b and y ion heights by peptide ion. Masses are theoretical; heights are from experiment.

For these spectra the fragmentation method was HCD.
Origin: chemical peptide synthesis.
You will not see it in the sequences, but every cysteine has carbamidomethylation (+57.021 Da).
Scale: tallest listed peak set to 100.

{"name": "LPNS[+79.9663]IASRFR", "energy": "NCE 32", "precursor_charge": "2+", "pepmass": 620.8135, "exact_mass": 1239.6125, "mass_to_charge": [175.119, 211.144, 318.682, 322.187, 325.187, 375.224, 478.288, 492.185, 564.271, 565.320, 636.358, 749.442, 919.440, 1066.508, 1127.536], "height": [36, 24, 4, 18, 13, 22, 4, 4, 100, 15, 38, 21, 4, 2, 2], "ann": ["y(1)", "b(2)", "y(5)^2+", "y(2)", "b(3)", "y(6)^2+", "y(3)", "b(4)", "y(9)^2+", "y(4)", "y(5)", "y(6)", "b(8)", "b(9)", "y(9)"]}

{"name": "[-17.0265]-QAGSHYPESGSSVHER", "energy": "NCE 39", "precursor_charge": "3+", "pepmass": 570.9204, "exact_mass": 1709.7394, "mass_to_charge": [175.119, 183.076, 221.114, 270.648, 304.162, 314.130, 314.164, 327.130, 357.680, 362.656, 386.191, 427.177, 429.707, 441.220, 464.189, 470.693, 540.289, 542.755, 714.353, 724.305, 771.374, 853.348, 858.406, 940.380, 987.449, 997.401, 1084.502], "height": [35, 9, 34, 9, 27, 2, 8, 2, 9, 3, 5, 3, 5, 82, 100, 2, 28, 9, 20, 5, 25, 14, 31, 2, 10, 4, 5], "ann": ["y(1)", "b(2)", "y(3)^2+", "y(4)^2+", "y(2)", "b(6)^2+", "y(5)^2+", "b(4)", "y(6)^2+", "b(7)^2+", "y(7)^2+", "b(8)^2+", "y(8)^2+", "y(3)", "b(5)", "b(9)^2+", "y(4)", "y(10)^2+", "y(6)", "b(7)", "y(7)", "b(8)", "y(8)", "b(9)", "y(9)", "b(10)", "y(10)"]}

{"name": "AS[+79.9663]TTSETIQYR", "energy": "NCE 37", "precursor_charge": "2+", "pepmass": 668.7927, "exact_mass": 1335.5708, "mass_to_charge": [175.119, 338.182, 466.241, 579.325, 680.373, 809.415, 896.447, 997.495, 1098.543], "height": [46, 18, 36, 29, 81, 60, 100, 51, 7], "ann": ["y(1)", "y(2)", "y(3)", "y(4)", "y(5)", "y(6)", "y(7)", "y(8)", "y(9)"]}

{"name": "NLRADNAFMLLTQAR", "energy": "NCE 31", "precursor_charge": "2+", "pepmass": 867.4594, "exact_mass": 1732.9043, "mass_to_charge": [175.119, 228.134, 246.156, 374.215, 384.235, 475.262, 517.248, 570.299, 588.346, 684.342, 701.430, 753.896, 755.379, 810.438, 832.471, 902.448, 979.539, 1033.488, 1050.576, 1146.572, 1164.619, 1259.656, 1279.646, 1350.683, 1360.704, 1559.800], "height": [55, 20, 4, 5, 24, 15, 7, 100, 12, 6, 6, 14, 8, 8, 18, 20, 27, 30, 17, 30, 72, 21, 17, 32, 11, 7], "ann": ["y(1)", "b(2)", "y(2)", "y(3)", "b(3)", "y(4)", "b(9)^2+", "b(5)", "y(5)", "b(6)", "y(6)", "y(13)^2+", "b(7)", "y(14)^2+", "y(7)", "b(8)", "y(8)", "b(9)", "y(9)", "b(10)", "y(10)", "b(11)", "y(11)", "y(12)", "b(12)", "b(14)"]}

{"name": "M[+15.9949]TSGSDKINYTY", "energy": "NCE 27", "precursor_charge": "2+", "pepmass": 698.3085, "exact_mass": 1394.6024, "mass_to_charge": [182.081, 249.090, 283.129, 336.122, 393.144, 446.192, 475.716, 480.176, 557.248, 595.203, 607.772, 673.319, 723.298, 801.414, 836.382, 916.441, 950.425, 1003.473, 1060.495, 1113.488, 1147.527, 1214.536, 1248.574], "height": [48, 100, 95, 10, 2, 6, 10, 5, 14, 9, 19, 2, 7, 6, 22, 8, 39, 9, 33, 34, 51, 7, 11], "ann": ["y(1)", "b(2)", "y(2)", "b(3)", "b(4)", "y(3)", "b(9)^2+", "b(5)", "b(10)^2+", "b(6)", "b(11)^2+", "y(5)", "b(7)", "y(6)", "b(8)", "y(7)", "b(9)", "y(8)", "y(9)", "b(10)", "y(10)", "b(11)", "y(11)"]}

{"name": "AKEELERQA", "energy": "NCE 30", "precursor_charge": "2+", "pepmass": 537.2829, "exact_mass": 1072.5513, "mass_to_charge": [200.139, 218.114, 329.182, 374.215, 428.730, 458.225, 492.759, 501.764, 503.257, 571.309, 616.341, 700.351, 745.384, 874.427], "height": [35, 2, 14, 9, 2, 5, 11, 41, 16, 3, 19, 2, 34, 100], "ann": ["b(2)", "y(2)", "b(3)", "y(3)", "b(7)^2+", "b(4)", "b(8)^2+", "y(8)^2+", "y(4)", "b(5)", "y(5)", "b(6)", "y(6)", "y(7)"]}

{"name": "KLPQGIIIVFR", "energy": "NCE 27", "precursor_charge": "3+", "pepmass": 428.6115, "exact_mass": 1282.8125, "mass_to_charge": [175.119, 211.132, 234.152, 242.186, 262.663, 267.674, 319.205, 322.187, 324.216, 375.747, 421.256, 467.298, 521.824, 524.319, 534.340, 637.403, 647.424, 750.487, 760.508, 817.529, 863.571], "height": [11, 2, 3, 4, 5, 7, 3, 22, 4, 3, 74, 3, 3, 42, 100, 45, 75, 23, 2, 3, 4], "ann": ["y(1)", "y(3)^2+", "b(4)^2+", "b(2)", "b(5)^2+", "y(4)^2+", "b(6)^2+", "y(2)", "y(5)^2+", "b(7)^2+", "y(3)", "b(4)", "y(9)^2+", "b(5)", "y(4)", "b(6)", "y(5)", "b(7)", "y(6)", "y(7)", "b(8)"]}

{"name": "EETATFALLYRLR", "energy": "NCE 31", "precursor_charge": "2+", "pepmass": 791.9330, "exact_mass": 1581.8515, "mass_to_charge": [175.119, 259.092, 662.890, 727.412], "height": [60, 20, 100, 60], "ann": ["y(1)", "b(2)", "y(11)^2+", "y(12)^2+"]}

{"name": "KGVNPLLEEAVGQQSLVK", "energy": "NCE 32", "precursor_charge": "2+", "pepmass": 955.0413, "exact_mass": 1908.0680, "mass_to_charge": [147.113, 186.124, 246.181, 285.192, 359.265, 399.235, 446.297, 490.774, 496.288, 526.293, 574.356, 575.827, 604.338, 609.372, 668.367, 702.414, 722.456, 732.396, 755.927, 759.436, 775.912, 812.949, 851.499, 858.504, 881.989, 929.541, 980.541, 1051.578, 1058.584, 1150.647, 1187.627, 1207.668, 1300.711, 1335.727, 1413.795, 1463.785, 1510.848, 1550.817, 1624.891, 1663.901, 1762.970, 1780.980], "height": [44, 5, 54, 46, 29, 69, 58, 8, 7, 22, 25, 15, 8, 51, 15, 15, 69, 24, 8, 100, 32, 3, 36, 44, 7, 51, 31, 63, 53, 90, 80, 20, 58, 32, 14, 10, 85, 7, 14, 8, 7, 8], "ann": ["y(1)", "b(2)", "y(2)", "b(3)", "y(3)", "b(4)", "y(4)", "b(9)^2+", "b(5)", "b(10)^2+", "y(5)", "b(11)^2+", "b(12)^2+", "b(6)", "b(13)^2+", "y(6)", "b(7)", "b(14)^2+", "y(14)^2+", "y(7)", "b(15)^2+", "y(15)^2+", "b(8)", "y(8)", "b(17)^2+", "y(9)", "b(9)", "b(10)", "y(10)", "b(11)", "y(11)", "b(12)", "y(12)", "b(13)", "y(13)", "b(14)", "y(14)", "b(15)", "y(15)", "b(16)", "b(17)", "y(17)"]}

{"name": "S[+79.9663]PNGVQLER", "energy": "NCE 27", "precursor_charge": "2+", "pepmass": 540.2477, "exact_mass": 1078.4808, "mass_to_charge": [175.119, 265.058, 304.162, 379.101, 408.222, 417.246, 436.123, 456.749, 535.191, 545.304, 644.373, 701.394, 815.437, 912.490], "height": [11, 7, 12, 3, 1, 16, 2, 18, 2, 36, 9, 100, 12, 2], "ann": ["y(1)", "b(2)", "y(2)", "b(3)", "y(7)^2+", "y(3)", "b(4)", "y(8)^2+", "b(5)", "y(4)", "y(5)", "y(6)", "y(7)", "y(8)"]}

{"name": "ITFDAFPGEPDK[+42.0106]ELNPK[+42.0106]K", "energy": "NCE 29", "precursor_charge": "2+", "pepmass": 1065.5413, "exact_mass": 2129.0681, "mass_to_charge": [147.113, 215.139, 317.218, 362.207, 414.271, 477.234, 528.314, 548.271, 576.817, 641.398, 695.340, 718.375, 770.441, 791.909, 940.546, 978.457, 1152.626, 1281.668, 1338.690, 1435.743, 1582.811, 1653.848], "height": [2, 11, 3, 3, 41, 10, 13, 15, 5, 8, 10, 41, 6, 10, 12, 3, 47, 3, 10, 100, 6, 1], "ann": ["y(1)", "b(2)", "y(2)", "b(3)", "y(3)", "b(4)", "y(4)", "b(5)", "y(9)^2+", "y(5)", "b(6)", "y(12)^2+", "y(6)", "y(13)^2+", "y(7)", "b(9)", "y(9)", "y(10)", "y(11)", "y(12)", "y(13)", "y(14)"]}

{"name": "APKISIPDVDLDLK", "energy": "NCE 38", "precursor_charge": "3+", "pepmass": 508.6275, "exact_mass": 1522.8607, "mass_to_charge": [147.113, 169.097, 260.197, 297.192, 375.224, 410.276, 457.745, 488.308, 497.308, 603.335, 610.392, 702.403, 817.430, 822.472, 914.483], "height": [43, 16, 100, 23, 32, 27, 23, 35, 70, 45, 53, 41, 57, 6, 34], "ann": ["y(1)", "b(2)", "y(2)", "b(3)", "y(3)", "b(4)", "y(8)^2+", "y(4)", "b(5)", "y(5)", "b(6)", "y(6)", "y(7)", "b(8)", "y(8)"]}

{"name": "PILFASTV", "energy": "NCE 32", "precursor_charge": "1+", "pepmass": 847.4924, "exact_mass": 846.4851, "mass_to_charge": [211.144, 219.134, 306.166, 324.228, 377.203, 471.297, 524.271, 542.334, 629.366, 637.356, 730.413], "height": [94, 6, 5, 100, 2, 40, 7, 32, 11, 4, 4], "ann": ["b(2)", "y(2)", "y(3)", "b(3)", "y(4)", "b(4)", "y(5)", "b(5)", "b(6)", "y(6)", "b(7)"]}

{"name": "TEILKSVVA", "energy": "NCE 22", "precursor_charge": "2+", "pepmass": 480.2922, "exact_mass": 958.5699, "mass_to_charge": [189.123, 231.098, 344.182, 365.247, 386.234, 429.768, 435.768, 457.266, 503.319, 585.361, 616.403, 672.393, 729.487, 771.461, 858.529, 870.529], "height": [20, 100, 21, 7, 8, 1, 21, 8, 15, 2, 39, 3, 91, 41, 3, 23], "ann": ["y(2)", "b(2)", "b(3)", "y(7)^2+", "b(7)^2+", "y(8)^2+", "b(8)^2+", "b(4)", "y(5)", "b(5)", "y(6)", "b(6)", "y(7)", "b(7)", "y(8)", "b(8)"]}